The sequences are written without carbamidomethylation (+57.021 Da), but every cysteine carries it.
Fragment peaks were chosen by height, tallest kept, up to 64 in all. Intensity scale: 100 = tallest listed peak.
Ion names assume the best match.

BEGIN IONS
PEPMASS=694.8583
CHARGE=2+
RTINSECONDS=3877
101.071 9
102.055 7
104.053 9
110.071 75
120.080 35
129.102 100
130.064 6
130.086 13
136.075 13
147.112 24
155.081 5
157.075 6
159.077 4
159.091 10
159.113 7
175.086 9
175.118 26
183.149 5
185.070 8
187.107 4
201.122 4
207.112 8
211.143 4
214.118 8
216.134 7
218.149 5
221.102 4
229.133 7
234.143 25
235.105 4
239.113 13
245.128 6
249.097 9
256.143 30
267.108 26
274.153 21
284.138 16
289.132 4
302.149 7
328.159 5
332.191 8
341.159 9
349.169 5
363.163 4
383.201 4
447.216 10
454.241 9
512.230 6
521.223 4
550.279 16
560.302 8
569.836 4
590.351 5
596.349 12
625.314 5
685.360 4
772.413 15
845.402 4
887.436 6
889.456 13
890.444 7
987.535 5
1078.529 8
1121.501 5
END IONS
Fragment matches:
ion	m/z
y1	147.112
y2	234.143
y3	349.169
y4	512.230
y5	625.314
y1-H2O	129.102
y1-NH3	130.086
y2-H2O	216.134
a2	155.081
Q immonium	101.071
Y immonium	136.075
W immonium	159.091
Call: [Gln->pyro-Glu]-QAKPGWLLYDSK
Chance of being right: 0.90
Modified residues: cyclisation to pyroglutamate on the N-terminus
Chemical formula: C66H97N15O18
Monoisotopic mass: 1387.7136 Da
Precursor error: -8.3 ppm
Intensity explained: 29%
Bond coverage: 5 of 11
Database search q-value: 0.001
Measured neutral mass: 1387.702 Da

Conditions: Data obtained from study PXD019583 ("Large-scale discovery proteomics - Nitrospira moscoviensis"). Derived from Nitrospira moscoviensis. Sample details: run type: fraction series; strain: M-1; genome: NZ_CP011801.1; material: cells; medium: NOB mineral salts medium with nitrite; setting: membrane bioreactor, steady state; extract: soluble protein fraction, high pH reversed-phase fractionated; fraction: high pH fraction 6. The proteins underwent trypsin digestion. Mass spectrometer used: Q Exactive.